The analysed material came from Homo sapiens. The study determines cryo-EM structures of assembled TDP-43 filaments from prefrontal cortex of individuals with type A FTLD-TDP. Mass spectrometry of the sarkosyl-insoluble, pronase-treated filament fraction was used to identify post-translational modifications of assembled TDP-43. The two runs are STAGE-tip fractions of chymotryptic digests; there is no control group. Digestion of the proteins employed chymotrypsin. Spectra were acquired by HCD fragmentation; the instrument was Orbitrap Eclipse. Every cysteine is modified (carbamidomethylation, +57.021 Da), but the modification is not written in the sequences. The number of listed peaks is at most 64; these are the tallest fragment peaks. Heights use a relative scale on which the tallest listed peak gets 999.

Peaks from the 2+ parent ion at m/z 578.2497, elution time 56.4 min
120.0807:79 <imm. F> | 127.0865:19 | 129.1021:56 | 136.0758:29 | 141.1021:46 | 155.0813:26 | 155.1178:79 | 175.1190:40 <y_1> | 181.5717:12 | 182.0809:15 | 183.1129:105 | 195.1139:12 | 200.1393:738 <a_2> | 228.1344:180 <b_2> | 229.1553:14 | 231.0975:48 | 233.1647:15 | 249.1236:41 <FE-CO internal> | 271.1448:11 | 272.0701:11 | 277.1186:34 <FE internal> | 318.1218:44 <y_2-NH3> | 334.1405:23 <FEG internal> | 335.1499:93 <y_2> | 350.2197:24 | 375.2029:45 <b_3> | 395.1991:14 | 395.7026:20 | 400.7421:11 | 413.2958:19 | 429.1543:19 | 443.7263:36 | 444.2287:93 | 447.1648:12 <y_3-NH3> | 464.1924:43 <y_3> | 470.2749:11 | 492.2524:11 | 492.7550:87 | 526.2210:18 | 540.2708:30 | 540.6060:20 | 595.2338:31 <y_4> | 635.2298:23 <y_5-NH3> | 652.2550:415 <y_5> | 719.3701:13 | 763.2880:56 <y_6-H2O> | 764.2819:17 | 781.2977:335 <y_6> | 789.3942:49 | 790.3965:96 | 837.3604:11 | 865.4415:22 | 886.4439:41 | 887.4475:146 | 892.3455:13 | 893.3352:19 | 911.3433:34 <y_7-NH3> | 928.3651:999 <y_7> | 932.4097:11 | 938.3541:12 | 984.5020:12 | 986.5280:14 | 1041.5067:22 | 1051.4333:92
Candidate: NIFEGMECR
Conf.: very strong, 99%
Formula: C47H74N14O16S2
Monoisotopic mass: 1154.4849 Da
Backbone bonds with an ion: 7 of 8
Protein: Dihydropyrimidinase-related protein 2 (DPYSL2, Q16555)
Protein's organism: Homo sapiens
Precursor neutral mass: 1154.485 Da
Specificity: one end was not made by the enzyme